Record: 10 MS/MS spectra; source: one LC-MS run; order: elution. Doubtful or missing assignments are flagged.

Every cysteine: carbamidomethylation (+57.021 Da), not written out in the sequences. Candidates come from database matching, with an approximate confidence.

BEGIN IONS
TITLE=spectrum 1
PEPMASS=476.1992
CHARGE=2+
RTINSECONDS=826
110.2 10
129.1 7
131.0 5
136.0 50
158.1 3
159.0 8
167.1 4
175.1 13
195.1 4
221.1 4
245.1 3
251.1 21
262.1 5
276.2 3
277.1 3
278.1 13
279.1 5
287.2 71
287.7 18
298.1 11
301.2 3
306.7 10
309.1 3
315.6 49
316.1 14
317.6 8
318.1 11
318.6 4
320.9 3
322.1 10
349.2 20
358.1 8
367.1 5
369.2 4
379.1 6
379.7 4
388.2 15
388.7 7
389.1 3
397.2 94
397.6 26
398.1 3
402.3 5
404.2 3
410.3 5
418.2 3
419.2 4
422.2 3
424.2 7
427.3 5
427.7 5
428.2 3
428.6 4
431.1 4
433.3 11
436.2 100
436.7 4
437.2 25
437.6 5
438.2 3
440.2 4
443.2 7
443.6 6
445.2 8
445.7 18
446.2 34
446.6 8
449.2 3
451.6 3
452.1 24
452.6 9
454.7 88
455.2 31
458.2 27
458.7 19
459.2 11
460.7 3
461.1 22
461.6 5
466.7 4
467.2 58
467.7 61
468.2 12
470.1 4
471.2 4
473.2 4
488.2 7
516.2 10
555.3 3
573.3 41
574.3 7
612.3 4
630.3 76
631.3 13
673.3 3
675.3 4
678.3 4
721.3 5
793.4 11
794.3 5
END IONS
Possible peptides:
1) (carb)-DYGHSSSR 85%
Precursor mass error: -0.4 ppm
Share of listed intensity explained: 47%
Bond coverage: 7 of 7
Peaks accounted for: 110.2 = H immonium, 131.0 = a1, 136.0 = Y immonium, 159.0 = b1, 175.1 = y1, 262.1 = y2, 287.2 = y5^2+, 315.6 = y6^2+, 322.1 = b2, 349.2 = y3, 379.1 = b3, 397.2 = y7^2+, 418.2 = y4-H2O, 419.2 = y4-NH3, 436.2 = y4, 467.2 = p-H2O^2+, 516.2 = b4, 555.3 = y5-H2O, 573.3 = y5, 574.3 = y5 13C, 612.3 = y6-H2O, 630.3 = y6, 631.3 = y6 13C, 793.4 = y7, 794.3 = y7 13C

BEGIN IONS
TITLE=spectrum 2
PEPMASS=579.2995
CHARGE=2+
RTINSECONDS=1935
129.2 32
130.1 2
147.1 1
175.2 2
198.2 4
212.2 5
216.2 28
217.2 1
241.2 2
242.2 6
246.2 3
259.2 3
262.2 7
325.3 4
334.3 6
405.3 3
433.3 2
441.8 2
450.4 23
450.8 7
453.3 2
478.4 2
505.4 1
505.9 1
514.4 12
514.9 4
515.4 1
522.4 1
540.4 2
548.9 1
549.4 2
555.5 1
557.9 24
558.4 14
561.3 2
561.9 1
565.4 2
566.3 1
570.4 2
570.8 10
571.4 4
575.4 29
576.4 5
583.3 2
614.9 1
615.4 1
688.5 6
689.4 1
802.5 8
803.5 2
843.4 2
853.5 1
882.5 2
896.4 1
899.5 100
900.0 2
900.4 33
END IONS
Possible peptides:
1) (carb)-SKPNLPSESR 85%
Precursor mass error: +0.7 ppm
Share of listed intensity explained: 51%
Bond coverage: 6 of 9
Peaks accounted for: 242.2 = b2-NH3, 259.2 = b2, 262.2 = y2, 450.4 = y8^2+, 453.3 = b4-NH3, 514.4 = y9^2+, 558.4 = y5-NH3, 570.4 = p-H2O^2+, 575.4 = y5, 576.4 = y5 13C, 688.5 = y6, 689.4 = y6 13C, 802.5 = y7, 803.5 = y7 13C, 899.5 = y8

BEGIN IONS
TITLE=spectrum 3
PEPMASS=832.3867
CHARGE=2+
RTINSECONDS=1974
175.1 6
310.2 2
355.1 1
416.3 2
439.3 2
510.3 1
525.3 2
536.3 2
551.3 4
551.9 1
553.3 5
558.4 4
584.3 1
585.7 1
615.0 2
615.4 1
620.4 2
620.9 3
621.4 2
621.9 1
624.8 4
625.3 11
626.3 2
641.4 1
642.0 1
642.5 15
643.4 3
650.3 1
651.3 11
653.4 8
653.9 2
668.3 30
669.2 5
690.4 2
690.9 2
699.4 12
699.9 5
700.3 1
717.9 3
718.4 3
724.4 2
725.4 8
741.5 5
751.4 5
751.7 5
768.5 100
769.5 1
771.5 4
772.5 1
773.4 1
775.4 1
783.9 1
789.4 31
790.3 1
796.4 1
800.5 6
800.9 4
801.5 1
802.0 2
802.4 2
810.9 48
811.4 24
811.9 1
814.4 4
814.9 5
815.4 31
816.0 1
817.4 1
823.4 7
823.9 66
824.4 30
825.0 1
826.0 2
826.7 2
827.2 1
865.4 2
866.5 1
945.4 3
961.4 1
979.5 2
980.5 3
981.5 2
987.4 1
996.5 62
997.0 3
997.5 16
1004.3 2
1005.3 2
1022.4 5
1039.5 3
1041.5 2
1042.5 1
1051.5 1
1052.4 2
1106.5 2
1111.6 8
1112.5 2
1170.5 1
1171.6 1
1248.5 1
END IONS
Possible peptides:
1) (carb)-GEEGHDPKEPEQLR 75%
Peaks accounted for: 175.1 = y1, 416.3 = y3, 525.3 = a5, 536.3 = b5-NH3, 553.3 = b5, 642.5 = y5, 643.4 = y5 13C, 651.3 = b6-NH3, 653.4 = y11^2+, 668.3 = b6, 669.2 = b6 13C, 717.9 = y12^2+, 771.5 = y6, 772.5 = y6 13C, 823.4 = p-H2O^2+, 996.5 = y8, 1022.4 = b9, 1111.6 = y9, 1112.5 = y9 13C

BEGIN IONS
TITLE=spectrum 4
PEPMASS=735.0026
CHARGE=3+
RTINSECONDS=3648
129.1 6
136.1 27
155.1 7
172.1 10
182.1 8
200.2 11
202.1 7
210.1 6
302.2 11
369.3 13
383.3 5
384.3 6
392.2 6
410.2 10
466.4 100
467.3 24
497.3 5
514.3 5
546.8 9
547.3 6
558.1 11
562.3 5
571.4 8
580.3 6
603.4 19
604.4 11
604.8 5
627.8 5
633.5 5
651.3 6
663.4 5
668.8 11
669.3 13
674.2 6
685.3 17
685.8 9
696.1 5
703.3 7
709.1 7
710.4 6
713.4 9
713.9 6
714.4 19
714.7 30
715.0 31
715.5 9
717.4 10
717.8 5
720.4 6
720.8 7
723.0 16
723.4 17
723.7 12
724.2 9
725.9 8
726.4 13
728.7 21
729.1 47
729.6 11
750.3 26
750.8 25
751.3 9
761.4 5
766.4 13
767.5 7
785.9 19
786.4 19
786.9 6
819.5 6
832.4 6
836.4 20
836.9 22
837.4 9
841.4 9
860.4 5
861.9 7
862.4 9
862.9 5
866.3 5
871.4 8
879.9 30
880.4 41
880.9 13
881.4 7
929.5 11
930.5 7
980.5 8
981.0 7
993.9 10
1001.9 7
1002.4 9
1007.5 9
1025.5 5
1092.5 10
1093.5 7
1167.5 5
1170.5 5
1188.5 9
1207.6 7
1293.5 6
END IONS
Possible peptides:
1) Q(deam)ASRSTAYEDYYYHPPPR via the M+1 peak 90%
Share of listed intensity explained: 39%
Bond coverage: 12 of 17
Peaks accounted for: 136.1 = Y immonium, 302.2 = y5^2+, 369.3 = y3, 466.4 = y4, 467.3 = y4 13C, 514.3 = b5-NH3, 546.8 = y8^2+ or b10-H2O^2+, 558.1 = y13^3+, 603.4 = y5, 668.8 = y10^2+, 685.3 = b7-H2O, 703.3 = b7, 729.1 = p-H2O^3+, 750.3 = y11^2+, 766.4 = y6, 767.5 = y6 13C, 785.9 = y12^2+, 836.4 = y13^2+, 866.3 = b8, 879.9 = y14^2+, 929.5 = y7, 930.5 = y7 13C, 1092.5 = y8, 1093.5 = y8 13C, 1207.6 = y9

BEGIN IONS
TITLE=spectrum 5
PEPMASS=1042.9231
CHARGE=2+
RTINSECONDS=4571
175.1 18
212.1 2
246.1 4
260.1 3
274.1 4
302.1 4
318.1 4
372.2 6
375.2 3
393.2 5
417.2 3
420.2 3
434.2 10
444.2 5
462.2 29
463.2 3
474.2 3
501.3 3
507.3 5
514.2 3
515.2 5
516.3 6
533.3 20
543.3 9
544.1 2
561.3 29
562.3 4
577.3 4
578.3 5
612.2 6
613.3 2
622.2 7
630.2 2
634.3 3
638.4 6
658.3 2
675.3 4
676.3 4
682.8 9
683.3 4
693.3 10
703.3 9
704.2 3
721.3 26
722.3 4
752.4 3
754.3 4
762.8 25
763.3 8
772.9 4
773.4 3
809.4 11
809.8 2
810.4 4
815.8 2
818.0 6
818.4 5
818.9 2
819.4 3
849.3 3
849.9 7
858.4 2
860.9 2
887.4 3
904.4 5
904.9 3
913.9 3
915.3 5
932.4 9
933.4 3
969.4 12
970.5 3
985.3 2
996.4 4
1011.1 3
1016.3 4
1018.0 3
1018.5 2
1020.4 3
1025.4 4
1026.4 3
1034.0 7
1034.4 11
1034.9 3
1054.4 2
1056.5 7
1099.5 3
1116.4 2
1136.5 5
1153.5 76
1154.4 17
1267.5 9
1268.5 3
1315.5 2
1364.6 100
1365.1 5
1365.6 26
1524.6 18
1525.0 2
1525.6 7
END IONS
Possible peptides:
1) SGDW(ox)VCPNPSCGNMNFAR 90%
Precursor mass error: +0.9 ppm
Share of listed intensity explained: 71%
Bond coverage: 15 of 17
Peaks accounted for: 175.1 = y1, 246.1 = y2, 260.1 = b3, 393.2 = y3, 434.2 = a4, 444.2 = b4-H2O, 462.2 = b4, 463.2 = b4 13C, 507.3 = y4, 533.3 = a5, 543.3 = b5-H2O, 544.1 = b5-H2O 13C, 561.3 = b5, 562.3 = b5 13C, 577.3 = y10^2+, 634.3 = y11^2+, 638.4 = y5, 682.8 = y12^2+, 693.3 = a6, 703.3 = b6-H2O, 704.2 = b6-H2O 13C, 721.3 = b6, 722.3 = b6 13C, 752.4 = y6, 762.8 = y13^2+, 809.4 = y7, 818.4 = b7, 904.4 = a8, 915.3 = b8-NH3, 932.4 = b8, 933.4 = b8 13C, 969.4 = y8, 970.5 = y8 13C, 1034.0 = p-H2O^2+, 1056.5 = y9, 1099.5 = b10-NH3, 1116.4 = b10, 1136.5 = y10-NH3, 1153.5 = y10, 1154.4 = y10 13C, 1267.5 = y11, 1268.5 = y11 13C, 1315.5 = b12-H2O, 1364.6 = y12, 1524.6 = y13

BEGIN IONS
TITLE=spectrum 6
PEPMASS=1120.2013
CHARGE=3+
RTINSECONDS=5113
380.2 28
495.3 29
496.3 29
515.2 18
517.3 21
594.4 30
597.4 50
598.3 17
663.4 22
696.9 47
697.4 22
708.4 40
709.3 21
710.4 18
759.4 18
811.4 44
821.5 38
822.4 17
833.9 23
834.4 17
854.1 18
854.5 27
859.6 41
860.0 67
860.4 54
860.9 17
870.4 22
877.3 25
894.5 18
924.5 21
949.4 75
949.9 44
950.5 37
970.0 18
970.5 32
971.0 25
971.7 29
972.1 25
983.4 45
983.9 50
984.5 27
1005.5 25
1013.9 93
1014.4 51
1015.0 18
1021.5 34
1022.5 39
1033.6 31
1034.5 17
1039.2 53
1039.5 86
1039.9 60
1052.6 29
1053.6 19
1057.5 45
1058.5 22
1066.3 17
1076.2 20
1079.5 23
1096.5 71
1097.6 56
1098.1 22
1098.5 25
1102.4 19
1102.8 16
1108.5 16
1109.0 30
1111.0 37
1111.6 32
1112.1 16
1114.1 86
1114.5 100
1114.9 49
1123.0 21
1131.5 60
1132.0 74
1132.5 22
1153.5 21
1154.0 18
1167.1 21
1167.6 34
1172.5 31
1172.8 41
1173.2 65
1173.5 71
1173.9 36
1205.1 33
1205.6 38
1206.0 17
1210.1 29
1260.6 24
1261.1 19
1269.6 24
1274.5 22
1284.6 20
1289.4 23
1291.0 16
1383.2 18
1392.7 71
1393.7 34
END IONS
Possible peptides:
1) LEHDVNIQFPDKDDGNQPQDQITITGYEK via the M+1 peak 20%
2) LEHDVNIQFPDKDDGN(deam)QPQDQITITGYEK 20%
3) LEHDVNIQ(deam)FPDKDDGNQPQDQITITGYEK 20%
4) LEHDVN(deam)IQFPDKDDGNQPQDQITITGYEK 10%
Peaks accounted for (first sequence): 380.2 = b3, 495.3 = b4, 496.3 = y4, 594.4 = b5, 597.4 = y5 or b10^2+, 708.4 = b6, 709.3 = b6 13C, 710.4 = y6, 811.4 = y7, 821.5 = b7, 822.4 = b7 13C, 833.9 = b14^2+, 924.5 = y8, 949.4 = b8, 983.9 = b17^2+, 1039.2 = y27^3+, 1052.6 = y9, 1053.6 = y9 13C, 1096.5 = b9, 1097.6 = b9 13C, 1114.1 = p-H2O^3+, 1132.0 = y20^2+, 1153.5 = b20^2+, 1167.6 = y10, 1205.1 = y21^2+, 1269.6 = y22^2+, 1392.7 = y12, 1393.7 = y12 13C

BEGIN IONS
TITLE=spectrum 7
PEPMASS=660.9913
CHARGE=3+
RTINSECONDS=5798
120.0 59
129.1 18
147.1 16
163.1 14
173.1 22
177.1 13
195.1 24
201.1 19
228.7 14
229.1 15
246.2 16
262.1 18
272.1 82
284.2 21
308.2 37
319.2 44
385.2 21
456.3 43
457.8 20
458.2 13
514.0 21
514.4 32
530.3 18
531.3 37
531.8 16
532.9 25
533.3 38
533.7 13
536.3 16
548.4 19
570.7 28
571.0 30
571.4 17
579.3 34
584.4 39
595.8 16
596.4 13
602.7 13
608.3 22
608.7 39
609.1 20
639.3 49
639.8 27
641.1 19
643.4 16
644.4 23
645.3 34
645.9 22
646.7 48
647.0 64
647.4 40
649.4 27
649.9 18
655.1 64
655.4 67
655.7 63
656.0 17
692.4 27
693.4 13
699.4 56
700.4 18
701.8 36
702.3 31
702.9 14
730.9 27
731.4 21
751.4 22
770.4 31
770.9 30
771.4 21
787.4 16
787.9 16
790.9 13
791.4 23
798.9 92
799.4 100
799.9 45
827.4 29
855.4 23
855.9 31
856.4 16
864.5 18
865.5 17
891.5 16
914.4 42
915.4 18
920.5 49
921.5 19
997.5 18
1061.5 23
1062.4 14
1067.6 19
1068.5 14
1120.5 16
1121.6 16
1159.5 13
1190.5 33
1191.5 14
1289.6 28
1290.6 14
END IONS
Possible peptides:
1) (carb)-DLIGHIVEFSQDQHGSR 60%
Peaks accounted for: 120.0 = F immonium, 228.7 = y4^2+, 262.1 = y2, 272.1 = b2, 319.2 = y3, 385.2 = b3, 456.3 = y4, 457.8 = y8^2+, 531.3 = y9^2+, 533.3 = y14^3+, 579.3 = b5, 584.4 = y5, 595.8 = y10^2+, 608.7 = y16^3+, 645.3 = y11^2+, 655.4 = p-H2O^3+, 692.4 = b6, 693.4 = b6 13C, 699.4 = y6, 700.4 = y6 13C, 701.8 = y12^2+, 770.4 = y13^2+, 791.4 = b7, 798.9 = y14^2+, 827.4 = y7, 855.4 = y15^2+, 914.4 = y8, 915.4 = y8 13C, 920.5 = b8, 921.5 = b8 13C, 1061.5 = y9, 1062.4 = y9 13C, 1067.6 = b9, 1068.5 = b9 13C, 1190.5 = y10, 1191.5 = y10 13C, 1289.6 = y11, 1290.6 = y11 13C

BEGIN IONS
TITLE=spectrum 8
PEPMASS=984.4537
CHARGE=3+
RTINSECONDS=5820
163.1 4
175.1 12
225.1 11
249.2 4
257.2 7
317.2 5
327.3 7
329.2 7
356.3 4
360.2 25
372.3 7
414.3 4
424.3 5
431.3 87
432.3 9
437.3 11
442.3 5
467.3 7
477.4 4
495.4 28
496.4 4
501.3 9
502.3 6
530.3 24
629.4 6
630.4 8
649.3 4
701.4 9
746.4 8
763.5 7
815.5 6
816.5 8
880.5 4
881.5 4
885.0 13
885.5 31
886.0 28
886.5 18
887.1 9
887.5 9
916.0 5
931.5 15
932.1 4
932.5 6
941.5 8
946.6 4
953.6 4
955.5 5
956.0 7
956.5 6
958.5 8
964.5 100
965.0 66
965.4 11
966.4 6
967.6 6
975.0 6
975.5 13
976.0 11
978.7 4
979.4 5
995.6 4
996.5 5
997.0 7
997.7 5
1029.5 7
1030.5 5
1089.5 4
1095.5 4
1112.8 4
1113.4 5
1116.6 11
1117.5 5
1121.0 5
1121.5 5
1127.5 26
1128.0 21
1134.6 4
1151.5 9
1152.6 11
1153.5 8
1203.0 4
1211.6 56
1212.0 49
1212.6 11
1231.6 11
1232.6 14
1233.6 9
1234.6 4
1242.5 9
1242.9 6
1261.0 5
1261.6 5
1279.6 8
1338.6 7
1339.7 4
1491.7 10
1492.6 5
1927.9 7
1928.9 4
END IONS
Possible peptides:
1) (carb)-MGQAVPAPTGAPPGGQPDYSAAWAEYYR 90%
Precursor mass error: +1.6 ppm
Share of listed intensity explained: 43%
Bond coverage: 14 of 27
Peaks accounted for: 175.1 = b1 or y1, 360.2 = b3, 414.3 = b4-NH3, 431.3 = b4, 432.3 = b4 13C, 501.3 = y3, 530.3 = b5, 629.4 = b14-H2O^2+, 630.4 = y4, 701.4 = y5, 746.4 = y12^2+, 916.0 = y16^2+, 941.5 = y7-NH3, 955.5 = y17-H2O^2+, 958.5 = y7, 964.5 = y17^2+, 996.5 = a11, 1029.5 = y8, 1030.5 = y8 13C, 1116.6 = y9, 1117.5 = y9 13C, 1121.5 = b12, 1127.5 = y21^2+, 1152.6 = b24-H2O^2+, 1211.6 = y23^2+, 1279.6 = y10, 1491.7 = y12, 1492.6 = y12 13C, 1927.9 = y17, 1928.9 = y17 13C

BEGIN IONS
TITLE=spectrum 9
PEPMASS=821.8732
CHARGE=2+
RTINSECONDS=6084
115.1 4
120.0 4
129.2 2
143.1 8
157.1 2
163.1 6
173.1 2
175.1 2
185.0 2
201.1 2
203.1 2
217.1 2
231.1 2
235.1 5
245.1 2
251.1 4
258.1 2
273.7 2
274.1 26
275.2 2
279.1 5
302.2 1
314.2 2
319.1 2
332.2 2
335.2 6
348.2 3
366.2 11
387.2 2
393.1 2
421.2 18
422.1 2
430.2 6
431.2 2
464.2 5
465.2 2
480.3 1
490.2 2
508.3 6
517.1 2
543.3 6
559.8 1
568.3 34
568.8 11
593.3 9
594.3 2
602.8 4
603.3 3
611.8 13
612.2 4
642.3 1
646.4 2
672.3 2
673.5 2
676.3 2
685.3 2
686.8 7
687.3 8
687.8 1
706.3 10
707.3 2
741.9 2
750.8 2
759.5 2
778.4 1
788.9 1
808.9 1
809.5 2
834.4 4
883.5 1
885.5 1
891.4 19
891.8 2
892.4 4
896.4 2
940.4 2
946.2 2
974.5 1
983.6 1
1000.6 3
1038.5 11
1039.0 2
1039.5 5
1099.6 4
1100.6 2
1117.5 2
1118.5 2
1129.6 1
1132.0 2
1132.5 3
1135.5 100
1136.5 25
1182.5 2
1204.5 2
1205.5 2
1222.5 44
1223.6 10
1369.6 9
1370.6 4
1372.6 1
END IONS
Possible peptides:
1) (carb)-VMFSPFGQIEECR 90%
Precursor mass error: +2.4 ppm
Share of listed intensity explained: 68%
Bond coverage: 12 of 12
Peaks accounted for: 115.1 = a1, 120.0 = F immonium, 143.1 = b1, 157.1 = y1-H2O, 175.1 = y1, 274.1 = b2, 335.2 = y2, 393.1 = a3, 421.2 = b3, 422.1 = b3 13C, 464.2 = y3, 465.2 = y3 13C, 490.2 = b4-H2O, 508.3 = b4, 568.3 = y9^2+, 593.3 = y4, 594.3 = y4 13C, 611.8 = y10^2+, 685.3 = y11^2+, 706.3 = y5, 707.3 = y5 13C, 834.4 = y6, 891.4 = y7, 1038.5 = y8, 1118.5 = y9-NH3, 1135.5 = y9, 1136.5 = y9 13C, 1204.5 = y10-H2O, 1222.5 = y10, 1223.6 = y10 13C, 1369.6 = y11, 1370.6 = y11 13C

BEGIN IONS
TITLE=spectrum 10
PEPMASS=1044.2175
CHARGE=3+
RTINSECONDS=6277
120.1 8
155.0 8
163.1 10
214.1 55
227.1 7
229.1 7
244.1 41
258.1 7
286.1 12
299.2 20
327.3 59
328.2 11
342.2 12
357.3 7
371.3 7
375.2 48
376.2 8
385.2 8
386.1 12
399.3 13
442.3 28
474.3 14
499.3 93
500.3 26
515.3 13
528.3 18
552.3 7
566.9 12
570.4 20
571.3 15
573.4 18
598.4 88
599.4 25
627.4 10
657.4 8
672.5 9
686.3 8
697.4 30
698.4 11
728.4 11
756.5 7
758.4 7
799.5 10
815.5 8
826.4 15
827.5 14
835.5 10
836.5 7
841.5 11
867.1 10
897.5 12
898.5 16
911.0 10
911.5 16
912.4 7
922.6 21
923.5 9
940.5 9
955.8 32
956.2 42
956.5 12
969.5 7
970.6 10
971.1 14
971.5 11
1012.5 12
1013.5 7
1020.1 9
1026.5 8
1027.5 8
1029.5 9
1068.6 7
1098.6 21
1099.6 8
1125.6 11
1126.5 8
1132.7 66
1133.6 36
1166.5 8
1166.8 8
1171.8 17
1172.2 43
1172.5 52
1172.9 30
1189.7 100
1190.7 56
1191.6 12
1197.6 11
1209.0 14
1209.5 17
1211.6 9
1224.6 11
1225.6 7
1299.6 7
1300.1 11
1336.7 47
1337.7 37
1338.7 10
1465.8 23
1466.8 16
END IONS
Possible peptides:
1) (carb)-GLIDGVVEADLVEALQEFGPISYVVVMPK 90%
Precursor mass error: -0.0 ppm
Share of listed intensity explained: 60%
Bond coverage: 22 of 28
Peaks accounted for: 120.1 = F immonium, 214.1 = b2, 227.1 = y2-NH3, 244.1 = y2, 299.2 = a3, 327.3 = b3, 357.3 = y3-H2O, 375.2 = y3, 376.2 = y3 13C, 442.3 = b4, 474.3 = y4, 499.3 = b5, 500.3 = b5 13C, 566.9 = y10^2+, 570.4 = a6, 573.4 = y5, 598.4 = b6, 599.4 = b6 13C, 672.5 = y6, 697.4 = b7, 698.4 = b7 13C, 826.4 = b8, 835.5 = y7, 897.5 = b9, 922.6 = y8, 923.5 = y8 13C, 971.5 = b18^2+, 1012.5 = b10, 1013.5 = b10 13C, 1125.6 = b11, 1126.5 = b11 13C, 1132.7 = y10, 1133.6 = y10 13C, 1189.7 = y11, 1190.7 = y11 13C, 1224.6 = b12, 1225.6 = b12 13C, 1336.7 = y12, 1337.7 = y12 13C, 1465.8 = y13, 1466.8 = y13 13C

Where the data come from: The sample was prepared from Homo sapiens. Protease: trypsin. MS instrument: Orbitrap Fusion Lumos | fragmentation: HCD. Fragments were measured at unit resolution, so match them within 0.5 m/z.